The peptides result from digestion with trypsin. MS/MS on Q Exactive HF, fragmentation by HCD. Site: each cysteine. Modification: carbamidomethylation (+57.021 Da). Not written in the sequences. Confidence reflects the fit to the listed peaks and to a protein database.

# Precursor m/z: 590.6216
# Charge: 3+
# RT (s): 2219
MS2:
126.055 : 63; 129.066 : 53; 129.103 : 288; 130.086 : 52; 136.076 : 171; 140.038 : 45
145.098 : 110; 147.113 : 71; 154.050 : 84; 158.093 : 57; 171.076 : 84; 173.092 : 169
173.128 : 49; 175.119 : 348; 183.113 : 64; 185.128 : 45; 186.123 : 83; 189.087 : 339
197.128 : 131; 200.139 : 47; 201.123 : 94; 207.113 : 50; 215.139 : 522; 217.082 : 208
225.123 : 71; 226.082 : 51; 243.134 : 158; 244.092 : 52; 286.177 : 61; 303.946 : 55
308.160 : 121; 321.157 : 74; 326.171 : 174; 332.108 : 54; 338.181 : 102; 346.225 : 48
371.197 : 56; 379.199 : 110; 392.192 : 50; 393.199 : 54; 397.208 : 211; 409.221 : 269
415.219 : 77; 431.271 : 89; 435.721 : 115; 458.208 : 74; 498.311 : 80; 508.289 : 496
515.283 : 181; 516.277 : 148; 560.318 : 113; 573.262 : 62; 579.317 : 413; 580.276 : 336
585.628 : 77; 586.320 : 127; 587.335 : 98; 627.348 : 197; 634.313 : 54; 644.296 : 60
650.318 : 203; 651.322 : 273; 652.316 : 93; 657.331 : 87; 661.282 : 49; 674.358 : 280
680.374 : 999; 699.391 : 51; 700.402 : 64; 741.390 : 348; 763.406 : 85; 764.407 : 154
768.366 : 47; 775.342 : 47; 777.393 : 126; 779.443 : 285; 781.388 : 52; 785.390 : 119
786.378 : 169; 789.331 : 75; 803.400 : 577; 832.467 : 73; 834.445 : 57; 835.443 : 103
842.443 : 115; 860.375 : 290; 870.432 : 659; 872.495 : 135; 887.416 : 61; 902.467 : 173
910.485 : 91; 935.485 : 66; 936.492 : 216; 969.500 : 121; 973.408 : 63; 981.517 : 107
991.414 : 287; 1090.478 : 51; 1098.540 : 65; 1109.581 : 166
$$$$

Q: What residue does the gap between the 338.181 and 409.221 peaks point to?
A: The step is 71.040; alanine (A) has residue mass 71.037 and matches it.

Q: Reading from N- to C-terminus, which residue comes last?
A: R, arginine.

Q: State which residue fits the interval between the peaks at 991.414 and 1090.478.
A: Subtraction gives 99.064, which matches the residue mass of valine (V) (99.068).

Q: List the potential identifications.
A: SEDGSGKGAAMVTAVAYR [0.99]

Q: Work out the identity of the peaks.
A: 175.12: y1; 338.18: y2; 409.22: y3; 508.29: y4; 680.37: y6; 779.44: y7; 910.49: y8; 981.52: y9; 1109.58: y11; 777.39: y16^2; 217.08: b2; 332.11: b3; 661.28: b7; 789.33: b9; 860.38: b10; 991.41: b11; 1090.48: b12; 158.09: y1-NH3; 321.16: y2-NH3; 392.19: y3-NH3; 973.41: b11-H2O; 189.09: a2; 136.08: immonium Y
Probably co-isolated: VRELENEVENEQKR, 3+, precursor 591.30. Ions: 431.27: y3; 560.32: y4; 627.35: b5; 674.36: y5; 741.39: b6; 803.40: y6; 870.43: b7; 902.47: y7; 969.50: b8; 1098.54: b9